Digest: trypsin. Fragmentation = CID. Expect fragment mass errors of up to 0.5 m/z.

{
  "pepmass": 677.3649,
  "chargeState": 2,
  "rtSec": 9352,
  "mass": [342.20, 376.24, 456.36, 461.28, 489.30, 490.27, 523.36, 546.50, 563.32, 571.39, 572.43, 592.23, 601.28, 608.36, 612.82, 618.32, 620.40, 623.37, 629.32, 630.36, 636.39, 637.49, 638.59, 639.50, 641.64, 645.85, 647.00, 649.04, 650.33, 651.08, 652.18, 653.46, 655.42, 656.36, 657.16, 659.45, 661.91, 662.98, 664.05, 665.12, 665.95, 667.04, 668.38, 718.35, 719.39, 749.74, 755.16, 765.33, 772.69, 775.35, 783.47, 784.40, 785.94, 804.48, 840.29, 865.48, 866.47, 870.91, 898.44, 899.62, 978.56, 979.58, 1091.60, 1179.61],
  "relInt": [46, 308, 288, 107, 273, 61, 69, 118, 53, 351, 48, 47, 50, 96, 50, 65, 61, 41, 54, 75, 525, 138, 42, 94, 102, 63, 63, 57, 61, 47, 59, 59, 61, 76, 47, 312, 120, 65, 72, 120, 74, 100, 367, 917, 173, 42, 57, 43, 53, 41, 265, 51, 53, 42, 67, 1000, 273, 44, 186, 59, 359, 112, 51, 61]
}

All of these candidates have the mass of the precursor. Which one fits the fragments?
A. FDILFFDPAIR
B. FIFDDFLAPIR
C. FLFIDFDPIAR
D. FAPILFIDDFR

Candidate A, FDILFFDPAIR. How many b and y ions match? 13 for A, 5 for B, 7 for C and 2 for D.

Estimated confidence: confident
Fragment annotation:
mz,ion
456.36,y4
571.39,y5
718.35,y6
865.48,y7
978.56,y8
1091.60,y9
546.50,y9++
376.24,b3
489.30,b4
636.39,b5
783.47,b6
898.44,b7
1179.61,b10
342.20,y3-NH3
618.32,b5-H2O
765.33,b6-H2O
461.28,a4
608.36,a5
668.38,precursor-H2O++
490.27,b4 iso1
572.43,y5 iso1
637.49,b5 iso1
719.39,y6 iso1
784.40,b6 iso1
866.47,y7 iso1
899.62,b7 iso1
979.58,y8 iso1